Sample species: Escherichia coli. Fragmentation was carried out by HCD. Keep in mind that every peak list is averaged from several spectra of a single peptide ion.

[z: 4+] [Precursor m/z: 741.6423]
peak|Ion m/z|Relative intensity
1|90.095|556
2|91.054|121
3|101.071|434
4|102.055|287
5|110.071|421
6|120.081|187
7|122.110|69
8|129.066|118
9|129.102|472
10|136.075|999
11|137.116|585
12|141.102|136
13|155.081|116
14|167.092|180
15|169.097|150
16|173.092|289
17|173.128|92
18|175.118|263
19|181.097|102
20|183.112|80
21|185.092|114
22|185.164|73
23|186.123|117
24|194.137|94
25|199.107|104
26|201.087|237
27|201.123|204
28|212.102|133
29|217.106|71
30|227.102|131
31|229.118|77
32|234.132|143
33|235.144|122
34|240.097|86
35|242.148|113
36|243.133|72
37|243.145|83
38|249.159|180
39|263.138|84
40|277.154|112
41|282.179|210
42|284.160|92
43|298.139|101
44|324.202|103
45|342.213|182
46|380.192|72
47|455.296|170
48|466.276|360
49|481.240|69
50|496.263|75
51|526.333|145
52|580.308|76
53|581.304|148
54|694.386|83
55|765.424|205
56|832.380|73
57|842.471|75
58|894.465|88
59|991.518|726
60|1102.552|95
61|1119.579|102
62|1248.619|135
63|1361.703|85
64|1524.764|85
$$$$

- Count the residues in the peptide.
  Its length is 27 residues.

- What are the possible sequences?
  GGKVIASTQPAQTTVYLEQPEAIDYKR [99%]

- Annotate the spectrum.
  101.071 imm Q; 102.055 imm E; 136.075 imm Y; 175.118 y(1); 243.145 b(3); 298.139 internal PEA; 324.202 b(4)-H2O; 342.213 b(4); 455.296 b(5); 466.276 y(3); 496.263 y(8)++; 526.333 b(6); 581.304 y(4); 694.386 y(5); 765.424 y(6); 842.471 b(9); 894.465 y(7); 991.518 y(8); 1102.552 y(9)-NH3; 1119.579 y(9); 1248.619 y(10); 1361.703 y(11); 1524.764 y(12)

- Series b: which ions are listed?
  b3, b4, b5, b6 and b9.

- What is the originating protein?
  Cytosine deaminase (codA, P25524), residues 401 to 427.

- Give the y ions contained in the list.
  y1, y3, y4, y5, y6, y7, y8, y9, y10, y11 and y12.